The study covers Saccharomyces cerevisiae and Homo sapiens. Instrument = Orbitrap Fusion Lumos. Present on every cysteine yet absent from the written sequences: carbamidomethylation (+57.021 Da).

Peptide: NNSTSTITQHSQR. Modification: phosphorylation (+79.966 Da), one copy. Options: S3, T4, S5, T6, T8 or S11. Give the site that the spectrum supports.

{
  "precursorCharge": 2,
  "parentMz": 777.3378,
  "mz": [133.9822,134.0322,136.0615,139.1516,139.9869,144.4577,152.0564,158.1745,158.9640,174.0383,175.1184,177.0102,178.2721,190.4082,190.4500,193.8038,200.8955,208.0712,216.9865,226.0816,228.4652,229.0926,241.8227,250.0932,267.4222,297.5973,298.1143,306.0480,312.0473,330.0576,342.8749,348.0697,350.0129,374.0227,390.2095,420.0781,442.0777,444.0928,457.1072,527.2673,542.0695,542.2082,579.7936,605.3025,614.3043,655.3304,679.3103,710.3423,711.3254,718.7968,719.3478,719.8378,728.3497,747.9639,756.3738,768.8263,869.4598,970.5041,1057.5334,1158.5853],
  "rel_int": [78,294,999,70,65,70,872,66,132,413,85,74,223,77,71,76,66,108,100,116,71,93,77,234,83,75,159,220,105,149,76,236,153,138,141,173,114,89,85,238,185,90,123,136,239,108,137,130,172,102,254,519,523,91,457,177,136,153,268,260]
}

Site assignment: S3 (NNS(ph)TSTITQHSQR). The fragment evidence, y_10^2+ at 579.7936 and y_10 at 1158.5853, agrees with S3 but not with T4. It is S3, and not S5, that fits y_10^2+ at 579.7936, y_9 at 1057.5334 and y_10 at 1158.5853. The ions y_8 at 970.5041, y_9 at 1057.5334 and y_10 at 1158.5853 fit S3 and not T6.

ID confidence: confident
Marked peaks:
* 175.12 = y_1
* 229.09 = b_2
* 298.11 = b_3-H3PO4
* 390.21 = y_3
* 527.27 = y_4
* 579.79 = y_10^2+
* 614.30 = y_11-H3PO4^2+
* 655.33 = y_5
* 728.35 = p-H3PO4^2+
* 756.37 = y_6
* 768.83 = p-NH3^2+
* 869.46 = y_7
* 970.50 = y_8
* 1057.53 = y_9
* 1158.59 = y_10